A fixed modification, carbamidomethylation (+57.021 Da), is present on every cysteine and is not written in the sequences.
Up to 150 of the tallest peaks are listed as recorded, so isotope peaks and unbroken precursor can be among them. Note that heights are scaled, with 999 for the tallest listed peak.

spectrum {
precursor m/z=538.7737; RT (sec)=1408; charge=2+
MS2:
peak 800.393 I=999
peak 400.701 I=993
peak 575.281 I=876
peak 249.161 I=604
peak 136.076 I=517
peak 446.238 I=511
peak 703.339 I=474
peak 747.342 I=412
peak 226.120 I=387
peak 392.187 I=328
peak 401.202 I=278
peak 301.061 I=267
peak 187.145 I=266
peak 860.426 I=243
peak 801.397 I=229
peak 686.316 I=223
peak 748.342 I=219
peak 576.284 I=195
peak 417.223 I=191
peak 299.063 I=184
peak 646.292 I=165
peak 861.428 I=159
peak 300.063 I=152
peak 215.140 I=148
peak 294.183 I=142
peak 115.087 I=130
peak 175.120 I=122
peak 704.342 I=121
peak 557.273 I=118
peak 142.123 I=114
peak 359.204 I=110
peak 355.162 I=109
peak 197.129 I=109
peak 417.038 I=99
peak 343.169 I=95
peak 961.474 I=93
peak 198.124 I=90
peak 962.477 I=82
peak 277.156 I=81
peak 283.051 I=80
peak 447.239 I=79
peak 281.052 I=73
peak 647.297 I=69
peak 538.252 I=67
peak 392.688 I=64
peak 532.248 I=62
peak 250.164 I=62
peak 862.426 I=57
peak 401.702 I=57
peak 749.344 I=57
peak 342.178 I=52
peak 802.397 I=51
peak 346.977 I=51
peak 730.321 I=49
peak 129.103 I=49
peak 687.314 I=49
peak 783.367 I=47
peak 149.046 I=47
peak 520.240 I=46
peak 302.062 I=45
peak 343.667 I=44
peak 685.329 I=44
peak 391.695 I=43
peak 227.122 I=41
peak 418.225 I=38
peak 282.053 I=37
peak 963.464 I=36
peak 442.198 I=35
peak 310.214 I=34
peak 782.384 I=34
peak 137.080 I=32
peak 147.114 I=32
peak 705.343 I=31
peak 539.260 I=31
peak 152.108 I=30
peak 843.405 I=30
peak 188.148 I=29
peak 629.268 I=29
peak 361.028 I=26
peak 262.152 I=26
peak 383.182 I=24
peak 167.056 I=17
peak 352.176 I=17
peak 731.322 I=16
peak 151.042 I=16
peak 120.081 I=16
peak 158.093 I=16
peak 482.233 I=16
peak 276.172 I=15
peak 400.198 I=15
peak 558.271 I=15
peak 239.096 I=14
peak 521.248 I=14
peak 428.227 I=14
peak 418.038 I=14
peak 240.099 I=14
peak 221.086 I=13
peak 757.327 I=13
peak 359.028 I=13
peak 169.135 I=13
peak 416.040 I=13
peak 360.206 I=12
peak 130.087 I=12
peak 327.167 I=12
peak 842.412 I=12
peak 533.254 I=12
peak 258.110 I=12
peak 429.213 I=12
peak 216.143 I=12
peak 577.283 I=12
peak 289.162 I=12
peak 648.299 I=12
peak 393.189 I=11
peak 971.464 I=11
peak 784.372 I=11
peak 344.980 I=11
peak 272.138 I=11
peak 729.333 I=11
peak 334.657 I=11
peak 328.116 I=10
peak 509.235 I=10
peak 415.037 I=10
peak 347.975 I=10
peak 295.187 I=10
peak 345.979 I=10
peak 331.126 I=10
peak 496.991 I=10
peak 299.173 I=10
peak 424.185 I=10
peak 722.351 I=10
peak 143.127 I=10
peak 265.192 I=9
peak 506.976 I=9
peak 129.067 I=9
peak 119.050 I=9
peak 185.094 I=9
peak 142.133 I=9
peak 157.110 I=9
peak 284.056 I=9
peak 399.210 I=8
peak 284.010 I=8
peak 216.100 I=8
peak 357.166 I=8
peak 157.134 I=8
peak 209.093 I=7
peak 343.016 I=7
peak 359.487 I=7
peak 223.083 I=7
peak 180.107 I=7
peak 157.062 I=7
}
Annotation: y1 (175.120), y2 (262.152), y3 (359.204), y4 (446.238), y5 (575.281), y6 (703.339), y6^2 (352.176), y7 (800.393), y7^2 (400.701), y8 (963.464), y8^2 (482.233), b2 (277.156), y1-H2O (157.110), y1-NH3 (158.093), y3-NH3 (342.178), y4-H2O (428.227), y4-NH3 (429.213), y5-H2O (557.273), y6-H2O (685.329), y6-NH3 (686.316), y6-H2O^2 (343.169), y7-H2O (782.384), y7-NH3 (783.367), y7-H2O^2 (391.695), y7-NH3^2 (392.187), a2 (249.161), int. SP (185.094), int. PQ-CO (198.124), int. PQ (226.120), int. QE-H2O (240.099), int. QE (258.110), int. PQE (355.162), int. PQES (442.198), Y immonium (136.076), Y immonium+i (137.080), int. PQ+i (227.122), a2+i (250.164), y3+i (360.206), y7-NH3^2+i (392.688), y7-NH3^2+2i (393.189), y7^2+i (401.202), y7^2+2i (401.702), y4+i (447.239), y5-H2O+i (558.271), y5+i (576.284), y5+2i (577.283), y6-NH3+i (687.314), y6+i (704.342), y6+2i (705.343), y7-NH3+i (784.372), y7+i (801.397), y7+2i (802.397)
Likeliest peptide: LYPQESPSR
Conf.: 99%
Mods: none | Chemical formula: C47H73N13O16 | Calculated mass: 1075.5298 Da | Precursor error: +2.8 ppm | Protein: Beta-glucuronidase (GUSB, P08236) | Organism: Homo sapiens | Precursor neutral mass: 1075.533 Da

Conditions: Origin (species): Homo sapiens. Fragmentation = HCD.